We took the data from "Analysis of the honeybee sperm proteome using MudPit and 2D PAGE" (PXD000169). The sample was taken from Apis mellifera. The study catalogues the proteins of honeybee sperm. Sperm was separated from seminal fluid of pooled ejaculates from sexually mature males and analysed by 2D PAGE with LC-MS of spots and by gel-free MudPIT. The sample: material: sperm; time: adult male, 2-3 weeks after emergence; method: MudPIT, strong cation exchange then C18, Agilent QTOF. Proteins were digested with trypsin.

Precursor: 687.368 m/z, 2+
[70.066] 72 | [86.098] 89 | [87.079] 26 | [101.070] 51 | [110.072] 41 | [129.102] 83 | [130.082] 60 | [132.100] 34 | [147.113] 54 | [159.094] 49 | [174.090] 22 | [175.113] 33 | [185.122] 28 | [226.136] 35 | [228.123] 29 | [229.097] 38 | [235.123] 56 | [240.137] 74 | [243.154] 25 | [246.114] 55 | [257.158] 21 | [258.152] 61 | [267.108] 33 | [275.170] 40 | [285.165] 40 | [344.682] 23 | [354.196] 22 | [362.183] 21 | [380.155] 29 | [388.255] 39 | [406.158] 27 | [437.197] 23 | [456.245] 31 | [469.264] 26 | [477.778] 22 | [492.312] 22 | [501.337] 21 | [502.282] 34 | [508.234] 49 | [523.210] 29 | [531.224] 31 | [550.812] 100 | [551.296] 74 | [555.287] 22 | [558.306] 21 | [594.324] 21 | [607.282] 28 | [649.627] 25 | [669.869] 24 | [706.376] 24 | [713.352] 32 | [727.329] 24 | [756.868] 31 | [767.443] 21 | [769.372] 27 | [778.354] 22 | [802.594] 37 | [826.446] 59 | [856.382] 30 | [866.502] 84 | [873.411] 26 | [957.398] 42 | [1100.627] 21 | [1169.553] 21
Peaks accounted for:
147.113: y1 +K
275.170: y2 +Q
388.255: y3 +L
501.337: y4 +L
767.443: y6 +HE
866.502: y7 +V
502.282: y8 2+ +H
1100.627: y9 +P
550.812: y9 2+
594.324: y10 2+ +S
508.234: b4
607.282: b5 +V
873.411: b7 +HE
437.197: b7 2+
129.102: y1-H2O
130.082: y1-NH3
257.158: y2-H2O
258.152: y2-NH3
70.066: immonium P
86.098: immonium L/I
101.070: immonium Q
110.072: immonium H
159.094: immonium W
Peptide call: WSPHVHELLQK
Match confidence: 0.99
PTMs: none; Calculated mass: 1372.7252 Da; Matched intensity: 45%; Protein: Multiple inositol polyphosphate phosphatase 1 (LOC724619, A0A7M7MSW0); Location: 112-122; Organism: Apis mellifera; Termini: one end was not made by the enzyme; Order taken from the database: H6-E7